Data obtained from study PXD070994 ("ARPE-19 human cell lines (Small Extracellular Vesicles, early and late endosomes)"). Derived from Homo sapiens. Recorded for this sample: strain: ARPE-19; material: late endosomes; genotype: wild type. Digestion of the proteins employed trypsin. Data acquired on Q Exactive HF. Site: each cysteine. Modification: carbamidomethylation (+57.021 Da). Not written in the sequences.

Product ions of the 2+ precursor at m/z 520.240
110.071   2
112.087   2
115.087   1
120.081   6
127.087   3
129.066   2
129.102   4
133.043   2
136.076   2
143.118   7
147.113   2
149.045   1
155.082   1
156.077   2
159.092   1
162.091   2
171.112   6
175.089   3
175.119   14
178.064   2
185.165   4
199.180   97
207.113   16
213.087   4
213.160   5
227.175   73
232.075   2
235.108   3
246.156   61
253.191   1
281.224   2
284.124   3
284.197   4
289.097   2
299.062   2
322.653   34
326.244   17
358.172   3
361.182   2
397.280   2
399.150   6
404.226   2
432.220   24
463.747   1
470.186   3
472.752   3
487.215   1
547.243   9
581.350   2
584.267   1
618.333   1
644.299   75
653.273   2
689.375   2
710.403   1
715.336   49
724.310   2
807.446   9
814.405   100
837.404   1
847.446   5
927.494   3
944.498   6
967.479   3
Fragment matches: {"129.10": "y1-H2O", "133.04": "immonium C(cam)", "147.11": "y1", "175.09": "a2", "653.27": "y6", "724.31": "y7", "837.40": "y8"}
Proposed sequence: AMLATMCGGK
How sure: 90%
Mods: only the fixed ones
Molecular formula: C41H74N12O13S3
Theoretical neutral mass: 1038.4660 Da
Explained intensity: 2%
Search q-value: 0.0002
Source protein: Dystrobrevin beta (DTNB, O60941)
Taxon: Homo sapiens
Observed mass: 1038.465 Da
Likely interfering peptide: LIVAPDADAR (2+), giving y1 175.12, b2 227.18, y2 246.16, b3 326.24, y3 361.18, b4 397.28, y4 432.22, y5 547.24, y6 644.30, y7 715.34, y8 814.41, y9 927.49